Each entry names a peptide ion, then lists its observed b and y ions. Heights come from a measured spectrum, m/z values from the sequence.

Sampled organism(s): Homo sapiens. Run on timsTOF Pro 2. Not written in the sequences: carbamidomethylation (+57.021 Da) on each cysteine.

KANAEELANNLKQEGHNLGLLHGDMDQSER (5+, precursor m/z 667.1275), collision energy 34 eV
[385.219,40] b4
[391.194,61] y3
[514.262,51] b5
[519.252,100] y4
[594.259,45] y10²⁺
[634.279,80] y5
[643.305,98] b6
[679.312,62] y12²⁺
[756.389,60] b7
[765.320,45] y6
[805.910,96] b15²⁺
[827.426,65] b8
[880.346,63] y7
[937.368,53] y8
[941.469,16] b9
[954.437,79] y17²⁺
[1018.466,7] y18²⁺
[1074.427,78] y9

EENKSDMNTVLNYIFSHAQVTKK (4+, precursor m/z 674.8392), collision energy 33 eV
[417.669,20] b7²⁺
[579.835,93] y10²⁺
[588.262,45] b5
[661.367,83] y11²⁺
[674.420,84] y6
[718.388,91] y12²⁺
[774.930,100] y13²⁺
[898.510,22] y8
[948.373,42] b8
[1045.579,61] y9
[1158.663,27] y10

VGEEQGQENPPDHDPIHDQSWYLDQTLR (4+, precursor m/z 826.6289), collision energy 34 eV
[415.182,71] b4
[517.309,66] y4
[543.241,57] b5
[547.785,100] y8²⁺
[632.336,38] y5
[728.321,48] b7
[857.364,32] b8
[908.484,47] y7
[943.955,71] y15²⁺
[971.406,24] b9
[1118.525,58] y18²⁺
[1181.595,45] y9